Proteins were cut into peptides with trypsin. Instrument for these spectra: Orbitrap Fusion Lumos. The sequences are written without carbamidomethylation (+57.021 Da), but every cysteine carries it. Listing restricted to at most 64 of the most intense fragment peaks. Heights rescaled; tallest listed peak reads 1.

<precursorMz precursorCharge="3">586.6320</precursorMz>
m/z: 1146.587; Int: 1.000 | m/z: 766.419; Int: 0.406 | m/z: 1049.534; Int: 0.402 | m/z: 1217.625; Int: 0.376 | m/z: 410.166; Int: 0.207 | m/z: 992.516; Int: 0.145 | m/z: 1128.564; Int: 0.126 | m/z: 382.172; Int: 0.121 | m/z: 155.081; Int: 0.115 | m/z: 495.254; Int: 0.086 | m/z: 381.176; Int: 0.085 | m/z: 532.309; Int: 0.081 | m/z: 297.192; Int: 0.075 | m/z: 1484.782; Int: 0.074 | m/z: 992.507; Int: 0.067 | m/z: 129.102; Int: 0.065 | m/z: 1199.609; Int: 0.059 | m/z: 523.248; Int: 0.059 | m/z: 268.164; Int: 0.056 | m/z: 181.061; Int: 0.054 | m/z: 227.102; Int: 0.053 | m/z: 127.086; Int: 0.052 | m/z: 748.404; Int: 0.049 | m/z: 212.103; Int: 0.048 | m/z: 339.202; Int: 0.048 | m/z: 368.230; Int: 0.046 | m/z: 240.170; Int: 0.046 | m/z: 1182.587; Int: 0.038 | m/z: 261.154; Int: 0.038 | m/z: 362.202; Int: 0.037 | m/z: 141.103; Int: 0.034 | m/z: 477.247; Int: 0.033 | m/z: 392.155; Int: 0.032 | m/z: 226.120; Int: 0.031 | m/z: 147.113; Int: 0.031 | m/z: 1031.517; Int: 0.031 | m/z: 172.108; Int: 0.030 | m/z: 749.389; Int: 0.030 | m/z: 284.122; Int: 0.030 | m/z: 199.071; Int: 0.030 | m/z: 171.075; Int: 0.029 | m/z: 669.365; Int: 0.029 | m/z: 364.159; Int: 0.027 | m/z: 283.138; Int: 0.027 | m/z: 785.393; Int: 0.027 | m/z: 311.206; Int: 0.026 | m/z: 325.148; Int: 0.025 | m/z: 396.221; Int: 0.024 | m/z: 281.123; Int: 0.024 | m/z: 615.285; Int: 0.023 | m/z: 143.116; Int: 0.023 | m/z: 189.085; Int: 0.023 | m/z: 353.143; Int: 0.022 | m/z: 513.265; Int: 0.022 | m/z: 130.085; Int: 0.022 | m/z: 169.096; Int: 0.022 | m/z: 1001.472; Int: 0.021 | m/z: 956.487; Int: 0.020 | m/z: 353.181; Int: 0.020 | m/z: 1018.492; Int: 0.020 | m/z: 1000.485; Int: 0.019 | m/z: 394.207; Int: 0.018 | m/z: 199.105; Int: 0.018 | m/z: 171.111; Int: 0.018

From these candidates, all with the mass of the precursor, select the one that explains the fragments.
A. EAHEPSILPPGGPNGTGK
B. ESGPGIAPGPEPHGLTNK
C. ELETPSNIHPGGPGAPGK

Option B, ESGPGIAPGPEPHGLTNK.

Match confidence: almost certain
Assignments: GP-CO internal 127.09; y1-H2O 129.10; y1-NH3 130.09; AP-CO internal 141.10; GI-CO internal 143.12; y1 147.11; GP internal 155.08; AP internal 169.10; GI internal 171.11; a2 189.09; b2-H2O 199.07; PE-CO internal 199.11; GPG internal 212.10; APG internal 226.12; PE internal 227.10; y2 261.15; PGI internal 268.16; GPE internal 284.12; PGIA internal 339.20; b4-H2O 353.14; y3 362.20; EPH internal 364.16; PGPE internal 381.18; b5-H2O 410.17; b6-H2O 523.25; y5 532.31; PGPEPH internal 615.29; y6 669.37; y7-H2O 748.40; y7-NH3 749.39; y7 766.42; y9 992.52; y10-H2O 1031.52; y10 1049.53; y11 1146.59; y12-H2O 1199.61; y12 1217.63; y15 1484.78